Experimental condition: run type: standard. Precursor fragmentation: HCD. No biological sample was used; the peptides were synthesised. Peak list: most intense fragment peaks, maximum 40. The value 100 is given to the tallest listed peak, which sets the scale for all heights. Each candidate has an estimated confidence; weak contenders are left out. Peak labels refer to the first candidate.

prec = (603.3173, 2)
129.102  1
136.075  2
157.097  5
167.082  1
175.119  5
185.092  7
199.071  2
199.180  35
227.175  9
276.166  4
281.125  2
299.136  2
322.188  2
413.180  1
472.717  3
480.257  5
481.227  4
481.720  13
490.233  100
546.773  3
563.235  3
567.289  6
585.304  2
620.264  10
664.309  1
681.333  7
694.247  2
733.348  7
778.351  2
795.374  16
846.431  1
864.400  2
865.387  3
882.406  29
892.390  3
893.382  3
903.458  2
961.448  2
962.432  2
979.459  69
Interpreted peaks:
- y1, 175.12
- y2, 322.19
- y4, 480.26
- y5, 567.29
- y6, 681.33
- y7, 795.37
- y8, 882.41
- y9, 979.46
- y9^2, 490.23
- y10^2, 546.77
- b2, 227.18
- y6-NH3, 664.31
- y7-NH3, 778.35
- y8-H2O, 864.40
- y8-NH3, 865.39
- y9-H2O, 961.45
- y9-NH3, 962.43
- y9-H2O^2, 481.23
- y9-NH3^2, 481.72
- a2, 199.18
- internal-PS-CO, 157.10
- internal-PS-H2O, 167.08
- internal-PS, 185.09
- internal-PSN-H2O, 281.13
- internal-PSN, 299.14
- internal-PSNN, 413.18
ID: IIPSNNSGTFR [very high]
Calculated mass: 1204.6200 Da
Precursor error: +0.0 ppm
Precursor neutral mass: 1204.620 Da